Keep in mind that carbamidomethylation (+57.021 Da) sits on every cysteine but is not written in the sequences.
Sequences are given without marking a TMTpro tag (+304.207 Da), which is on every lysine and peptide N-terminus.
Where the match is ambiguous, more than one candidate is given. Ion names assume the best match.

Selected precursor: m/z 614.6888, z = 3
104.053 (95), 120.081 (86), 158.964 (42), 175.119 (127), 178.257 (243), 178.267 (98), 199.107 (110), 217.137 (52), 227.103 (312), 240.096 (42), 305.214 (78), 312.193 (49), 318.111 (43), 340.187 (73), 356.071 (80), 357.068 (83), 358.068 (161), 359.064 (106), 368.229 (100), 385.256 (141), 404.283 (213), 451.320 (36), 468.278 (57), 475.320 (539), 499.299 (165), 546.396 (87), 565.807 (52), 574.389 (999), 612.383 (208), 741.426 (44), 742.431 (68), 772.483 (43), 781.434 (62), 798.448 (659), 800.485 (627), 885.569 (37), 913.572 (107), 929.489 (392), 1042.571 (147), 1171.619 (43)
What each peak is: {"175.119": "y1", "385.256": "y3", "499.299": "y4", "612.383": "y5", "741.426": "y6", "798.448": "y7", "929.489": "y8", "1042.571": "y9", "1171.619": "y10", "404.283": "b1", "475.320": "b2", "574.389": "b3", "800.485": "b5", "913.572": "b6", "368.229": "y3-NH3", "546.396": "a3", "885.569": "a6", "199.107": "internal PE-CO", "227.103": "internal PE", "318.111": "internal MGE", "340.187": "internal PEI", "104.053": "imm. M", "305.214": "intact tag"}
Sequence: VAVPEIMGELNPLR, probability 0.99
Mods: only the fixed ones; Elemental formula: C76[13C]7H141N19[15N]2O23S; Error: +2.2 ppm; Explained intensity: 80%; From protein: Large ribosomal subunit protein uL1m (Mrpl1, Q99N96); Protein positions: 203-216; Organism: Mus musculus; Precursor neutral mass: 1841.045 Da; Peptide ends: one end was not made by the enzyme

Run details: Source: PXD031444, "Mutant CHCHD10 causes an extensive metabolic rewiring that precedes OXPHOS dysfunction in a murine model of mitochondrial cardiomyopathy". The sample analysed here came from Mus musculus. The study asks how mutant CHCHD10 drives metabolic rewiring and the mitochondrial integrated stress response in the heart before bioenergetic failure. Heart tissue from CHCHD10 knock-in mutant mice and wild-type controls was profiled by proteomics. Sample details: material: heart. Proteins were cut into peptides with trypsin. MS2 spectra: HCD, acquired on Orbitrap Fusion Lumos.